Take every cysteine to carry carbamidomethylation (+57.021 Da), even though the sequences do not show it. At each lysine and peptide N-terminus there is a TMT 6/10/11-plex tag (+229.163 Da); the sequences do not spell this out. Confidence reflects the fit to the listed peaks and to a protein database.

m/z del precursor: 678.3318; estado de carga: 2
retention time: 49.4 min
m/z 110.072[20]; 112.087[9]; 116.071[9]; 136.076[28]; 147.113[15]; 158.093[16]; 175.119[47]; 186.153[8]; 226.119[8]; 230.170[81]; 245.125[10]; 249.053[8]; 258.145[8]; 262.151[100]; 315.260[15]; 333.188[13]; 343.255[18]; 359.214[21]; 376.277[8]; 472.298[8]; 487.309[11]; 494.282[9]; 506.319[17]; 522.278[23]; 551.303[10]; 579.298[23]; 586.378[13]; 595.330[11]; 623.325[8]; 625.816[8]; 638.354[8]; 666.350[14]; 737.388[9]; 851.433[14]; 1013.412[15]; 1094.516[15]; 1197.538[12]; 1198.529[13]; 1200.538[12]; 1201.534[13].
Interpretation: LYCANAGDSR (confidence 99%)
Formula: C53[13C]4H91N16[15N]O19S; Precursor neutral mass: 1354.649 Da; Stretches of unproven order: A6-D8
Fragment annotation:
m/z 110.072[20] (?); 112.087[9] (imm(R-NH3)); 116.071[9] (?); 136.076[28] (imm(Y)); 147.113[15] (?); 158.093[16] (y1-NH3); 175.119[47] (y1); 186.153[8] (?); 226.119[8] (?); 230.170[81] (whole tag); 245.125[10] (y2-NH3); 249.053[8] (?); 258.145[8] (?); 262.151[100] (y2); 315.260[15] (a1); 333.188[13] (?); 343.255[18] (b1); 359.214[21] (?); 376.277[8] (?); 472.298[8] (?); 487.309[11] (?); 494.282[9] (?); 506.319[17] (b2); 522.278[23] (?); 551.303[10] (?); 579.298[23] (?); 586.378[13] (?); 595.330[11] (?); 623.325[8] (?); 625.816[8] (?); 638.354[8] (a3); 666.350[14] (b3); 737.388[9] (b4); 851.433[14] (b5); 1013.412[15] (y9); 1094.516[15] (b8); 1197.538[12] (?); 1198.529[13] (?); 1200.538[12] (?); 1201.534[13] (?).

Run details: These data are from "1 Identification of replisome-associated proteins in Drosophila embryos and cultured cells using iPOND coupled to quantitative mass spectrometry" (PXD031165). The sample derives from Drosophila melanogaster. iPOND (isolation of proteins on nascent DNA) coupled to TMT quantitative proteomics was used to identify replication fork-associated proteins in post-MZT Drosophila embryos and cultured S2 cells. EdU pulse-labelled samples were compared with thymidine chase controls across biological replicates multiplexed in one TMT experiment per system. The digest was prepared with trypsin. Fragmentation: HCD.